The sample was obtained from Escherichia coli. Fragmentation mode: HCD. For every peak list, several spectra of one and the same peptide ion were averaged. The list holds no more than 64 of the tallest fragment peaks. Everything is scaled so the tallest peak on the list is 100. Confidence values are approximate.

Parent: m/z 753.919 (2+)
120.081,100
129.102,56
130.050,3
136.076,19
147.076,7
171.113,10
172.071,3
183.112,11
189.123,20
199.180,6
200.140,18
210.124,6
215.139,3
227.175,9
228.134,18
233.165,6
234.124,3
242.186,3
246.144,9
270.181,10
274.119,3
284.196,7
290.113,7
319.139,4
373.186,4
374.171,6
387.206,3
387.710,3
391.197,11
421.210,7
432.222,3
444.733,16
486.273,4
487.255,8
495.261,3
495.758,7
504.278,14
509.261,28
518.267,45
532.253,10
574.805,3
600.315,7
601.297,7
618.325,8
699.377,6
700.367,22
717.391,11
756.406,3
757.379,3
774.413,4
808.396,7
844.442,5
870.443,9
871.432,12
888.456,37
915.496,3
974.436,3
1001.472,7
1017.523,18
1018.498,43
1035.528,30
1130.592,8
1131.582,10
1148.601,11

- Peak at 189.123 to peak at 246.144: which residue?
  Observed 57.021, residue mass 57.021, matched to glycine (G).

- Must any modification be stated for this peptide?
  Modifications to report: none.

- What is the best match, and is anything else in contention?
  QVYLNVGNFLLGVA, near certain

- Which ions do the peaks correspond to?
  120.081: immonium F; 136.076: immonium Y; 171.113: y_2-18; 172.071: internal GN; 189.123: y_2; 199.180: internal LL-28; 200.140: a_2; 210.124: b_2-18; 227.175: internal LL; 228.134: b_2; 246.144: y_3; 270.181: internal LGV; 284.196: internal LLG; 319.139: internal GNF; 373.186: b_3-18; 374.171: b_3-17; 391.197: b_3; 432.222: internal GNFL; 486.273: b_4-18; 487.255: b_4-17; 504.278: b_4; 600.315: b_5-18; 601.297: b_5-17; 618.325: b_5; 699.377: b_6-18; 700.367: b_6-17; 717.391: b_6; 756.406: b_7-18; 757.379: b_7-17; 774.413: b_7; 870.443: b_8-18; 871.432: b_8-17; 888.456: b_8; 1017.523: b_9-18; 1018.498: b_9-17; 1035.528: b_9; 1130.592: b_10-18; 1131.582: b_10-17; 1148.601: b_10

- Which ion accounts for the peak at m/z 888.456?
  m/z 888.456 is identified as b_8, representing the first 8 residues (QVYLNVGN), charge 1+.